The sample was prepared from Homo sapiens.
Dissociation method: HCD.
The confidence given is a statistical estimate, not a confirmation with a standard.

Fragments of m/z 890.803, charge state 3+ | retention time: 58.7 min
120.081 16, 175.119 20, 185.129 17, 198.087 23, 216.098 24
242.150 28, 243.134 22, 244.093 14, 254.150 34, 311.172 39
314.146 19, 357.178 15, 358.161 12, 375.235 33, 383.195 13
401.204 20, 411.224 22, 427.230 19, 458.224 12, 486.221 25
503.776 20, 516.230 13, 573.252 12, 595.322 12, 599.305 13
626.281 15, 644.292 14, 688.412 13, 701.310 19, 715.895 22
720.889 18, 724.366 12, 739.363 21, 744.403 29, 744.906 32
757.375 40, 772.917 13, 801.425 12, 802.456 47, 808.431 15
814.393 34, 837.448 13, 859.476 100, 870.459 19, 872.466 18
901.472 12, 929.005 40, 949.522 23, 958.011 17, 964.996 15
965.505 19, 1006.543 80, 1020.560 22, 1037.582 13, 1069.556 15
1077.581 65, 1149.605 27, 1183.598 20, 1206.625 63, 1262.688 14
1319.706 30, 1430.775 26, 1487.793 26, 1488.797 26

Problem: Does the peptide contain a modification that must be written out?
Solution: Nope.

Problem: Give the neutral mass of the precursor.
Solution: By the relation M = (m/z − 1.00728) × 3, M is 2669.387 Da.

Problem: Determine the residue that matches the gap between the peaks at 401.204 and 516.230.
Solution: For a gap of 115.026, the match is aspartate (D), with residue mass 115.027.

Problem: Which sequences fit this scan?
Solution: GTLEDQIIQANPALEAFGNAKTVRN
Confidence: very high, 99%
Other contenders: none close

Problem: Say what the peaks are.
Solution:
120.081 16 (imm. F), 175.119 20 (?), 185.129 17 (int(AL)), 198.087 23 (?), 216.098 24 (int(DQ-CO))
242.150 28 (int(QI)), 243.134 22 (int(LE)), 244.093 14 (int(DQ)), 254.150 34 (b3-H2O+), 311.172 39 (?)
314.146 19 (int(QAN)), 357.178 15 (int(DQI)), 358.161 12 (int(LED)), 375.235 33 (?), 383.195 13 (b4-H2O+)
401.204 20 (b4+), 411.224 22 (int(PALE)), 427.230 19 (int(IQAN)), 458.224 12 (?), 486.221 25 (int(LEDQ))
503.776 20 (y9++), 516.230 13 (b5+), 573.252 12 (?), 595.322 12 (?), 599.305 13 (?)
626.281 15 (b6-H2O+), 644.292 14 (b6+), 688.412 13 (y6+), 701.310 19 (?), 715.895 22 (?)
720.889 18 (?), 724.366 12 (?), 739.363 21 (b7-H2O+), 744.403 29 (y14++), 744.906 32 (y14++ M+1)
757.375 40 (b7+), 772.917 13 (?), 801.425 12 (y15++), 802.456 47 (y7+), 808.431 15 (?)
814.393 34 (?), 837.448 13 (?), 859.476 100 (y8+), 870.459 19 (b8+), 872.466 18 (?)
901.472 12 (?), 929.005 40 (?), 949.522 23 (?), 958.011 17 (?), 964.996 15 (?)
965.505 19 (?), 1006.543 80 (y9+), 1020.560 22 (?), 1037.582 13 (?), 1069.556 15 (b10+)
1077.581 65 (y10+), 1149.605 27 (?), 1183.598 20 (b11+), 1206.625 63 (y11+), 1262.688 14 (?)
1319.706 30 (y12+), 1430.775 26 (?), 1487.793 26 (y14+), 1488.797 26 (y14+ M+1)

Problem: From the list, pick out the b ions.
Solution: b4, b5, b6, b7, b8, b10 and b11.

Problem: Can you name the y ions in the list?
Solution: y6, y7, y8, y9, y10, y11, y12, y14 and y15.

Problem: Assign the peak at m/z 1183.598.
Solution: m/z 1183.598 is assigned as b11+, that is, the first 11 residues (GTLEDQIIQAN), charge 1+.